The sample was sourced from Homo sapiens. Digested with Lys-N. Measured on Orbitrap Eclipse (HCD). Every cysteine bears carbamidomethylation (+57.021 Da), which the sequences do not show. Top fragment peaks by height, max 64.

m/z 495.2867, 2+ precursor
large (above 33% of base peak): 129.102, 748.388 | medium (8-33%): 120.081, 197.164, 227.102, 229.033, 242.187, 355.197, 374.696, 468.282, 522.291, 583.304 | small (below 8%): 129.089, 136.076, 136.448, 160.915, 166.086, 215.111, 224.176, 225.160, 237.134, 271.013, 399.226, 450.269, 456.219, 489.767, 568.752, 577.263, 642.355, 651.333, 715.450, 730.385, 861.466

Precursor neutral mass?
Mass (neutral) 988.559 Da, computed as (m/z − 1.00728) × 2.

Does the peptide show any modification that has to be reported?
None.

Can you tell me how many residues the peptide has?
Residues: 8.

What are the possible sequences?
KLPEKLDF
Confidence: 0.99
Competing matches: none found

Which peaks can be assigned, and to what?
m/z 748.388: y6
m/z 120.081: immonium F
m/z 583.304: int PEKLD
m/z 468.282: b4
m/z 355.197: int PEK
m/z 374.696: y6++
m/z 522.291: y4
m/z 242.187: b2
m/z 227.102: int PE
m/z 224.176: b2-H2O
m/z 651.333: y5
m/z 861.466: y7
m/z 166.086: y1
m/z 450.269: b4-H2O
m/z 225.160: b2-NH3

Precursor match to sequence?
The theoretical value, m/z 495.2869, yields a relative error of -0.5 ppm.

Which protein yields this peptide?
Quinone oxidoreductase (CRYZ, Q08257), residues 116 to 123.